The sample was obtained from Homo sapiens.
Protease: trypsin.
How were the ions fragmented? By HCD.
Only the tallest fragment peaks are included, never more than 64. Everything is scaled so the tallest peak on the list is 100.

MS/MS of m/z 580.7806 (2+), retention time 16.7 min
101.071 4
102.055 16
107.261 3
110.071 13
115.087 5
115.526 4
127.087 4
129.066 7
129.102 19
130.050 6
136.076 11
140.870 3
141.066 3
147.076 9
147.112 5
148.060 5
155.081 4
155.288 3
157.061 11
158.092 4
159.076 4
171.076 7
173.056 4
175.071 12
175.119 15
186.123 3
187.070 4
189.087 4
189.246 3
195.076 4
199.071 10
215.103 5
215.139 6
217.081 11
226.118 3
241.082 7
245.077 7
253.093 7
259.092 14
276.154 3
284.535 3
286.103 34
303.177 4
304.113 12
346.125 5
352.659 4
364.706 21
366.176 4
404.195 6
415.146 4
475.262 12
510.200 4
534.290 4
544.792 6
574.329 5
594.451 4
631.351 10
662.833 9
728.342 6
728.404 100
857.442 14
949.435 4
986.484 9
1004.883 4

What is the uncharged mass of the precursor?
From (m/z − 1.00728) × 2 we get 1159.547 Da.

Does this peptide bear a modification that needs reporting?
Nope.

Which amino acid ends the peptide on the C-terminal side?
Residue: arginine (R).

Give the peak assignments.
175.119,y1+
303.177,y2+
475.262,y4+
574.329,y5+
631.351,y6+
728.404,y7+
364.706,y7++
857.442,y8+
986.484,y9+
175.071,b2+
304.113,b3+
158.092,y1-NH3+
157.061,b2-H2O+
286.103,b3-H2O+
415.146,b4-H2O+
147.076,a2+
127.087,internal PG-CO
155.081,internal PG
189.087,internal SE-CO
199.071,internal SE-H2O
217.081,internal SE
241.082,internal EE-H2O
259.092,internal EE
346.125,internal SEE
101.071,imm(Q)
102.055,imm(E)

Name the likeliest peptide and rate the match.
1. SSEEPGVATQR, secure

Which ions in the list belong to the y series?
y1, y2, y4, y5, y6, y7, y8 and y9.

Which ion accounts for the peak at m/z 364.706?
Peak m/z 364.706 -> y7++: the last 7 residues (PGVATQR), charge 2+.